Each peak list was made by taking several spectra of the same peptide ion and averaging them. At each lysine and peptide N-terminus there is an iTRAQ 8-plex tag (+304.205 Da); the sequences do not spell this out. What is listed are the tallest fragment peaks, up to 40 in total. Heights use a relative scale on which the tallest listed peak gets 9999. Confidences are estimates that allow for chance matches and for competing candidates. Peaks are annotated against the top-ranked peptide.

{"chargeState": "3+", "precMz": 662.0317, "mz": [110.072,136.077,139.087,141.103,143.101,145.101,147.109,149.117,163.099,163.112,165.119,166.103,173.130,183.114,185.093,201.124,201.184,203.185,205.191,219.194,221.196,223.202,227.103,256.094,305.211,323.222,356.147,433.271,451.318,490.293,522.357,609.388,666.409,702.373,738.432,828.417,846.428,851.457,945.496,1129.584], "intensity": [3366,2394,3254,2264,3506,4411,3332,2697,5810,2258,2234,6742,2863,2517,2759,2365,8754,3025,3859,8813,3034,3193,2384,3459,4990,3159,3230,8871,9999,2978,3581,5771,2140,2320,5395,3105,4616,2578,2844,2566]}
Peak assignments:
| m/z | ion |
|---|---|
| 451.318 | y1 +K |
| 522.357 | y2 +A |
| 609.388 | y3 +S |
| 738.432 | y4 +E |
| 433.271 | b1 +Q |
| 490.293 | b2 +G |
| 702.373 | b4 +PN[Deamidated] |
| 846.428 | b6 +GS |
| 945.496 | b7 +V |
| 828.417 | b6-H2O |
| 1129.584 | b9-H2O |
| 305.211 | tag ion |
Candidates, best first:
1. QGPN[Deamidated]GSVTTVESAK, near certain, 99%
Mods: deamidation on N4
From protein: Protein YgiW (ygiW, P0ADU5)
Position in protein: 40-53
Residues whose order the peaks leave open: P3-N4, G5-S6, T8-V10

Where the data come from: The sample is from Escherichia coli. MS2 fragmentation method: HCD.